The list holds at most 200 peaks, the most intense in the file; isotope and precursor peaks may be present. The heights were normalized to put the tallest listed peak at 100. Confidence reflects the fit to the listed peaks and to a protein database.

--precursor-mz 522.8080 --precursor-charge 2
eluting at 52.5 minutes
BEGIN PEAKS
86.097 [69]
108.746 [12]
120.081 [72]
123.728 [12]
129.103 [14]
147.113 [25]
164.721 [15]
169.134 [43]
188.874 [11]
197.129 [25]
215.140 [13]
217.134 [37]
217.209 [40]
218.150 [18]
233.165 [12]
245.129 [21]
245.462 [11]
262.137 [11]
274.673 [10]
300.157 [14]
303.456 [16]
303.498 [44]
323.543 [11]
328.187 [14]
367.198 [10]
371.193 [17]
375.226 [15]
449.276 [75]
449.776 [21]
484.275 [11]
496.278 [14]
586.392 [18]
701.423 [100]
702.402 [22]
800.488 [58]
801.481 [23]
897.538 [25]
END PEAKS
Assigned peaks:
  147.113 y1 +K
  218.150 y2 +A
  586.392 y6
  701.423 y7 +D
  800.488 y8 +V
  897.538 y9 +P
  449.276 y9^2
  245.129 b2 +FP
  129.103 y1-H2O
  217.134 a2
  169.134 internal PV-CO
  197.129 internal PV
  300.157 internal DAL
  371.193 internal DALA
  496.278 internal PVDAL
  86.097 imm L/I
  120.081 imm F
  449.776 y9^2+i
Ranking:
1) FPVDALALAK (high)
Chemical formula: C50H81N11O13; Error: -0.1 ppm; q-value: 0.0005; Protein: RNA-directed DNA polymerase (ORF, Q94885); Species: Drosophila melanogaster

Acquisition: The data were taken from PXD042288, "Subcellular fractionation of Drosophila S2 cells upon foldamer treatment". Sample origin: Drosophila melanogaster. The sample: material: cultured cells; medium: Schneider's Drosophila medium; time: 48 h. Protein digestion was performed with trypsin. Fragmentation was carried out by HCD, with Q Exactive HF as the instrument.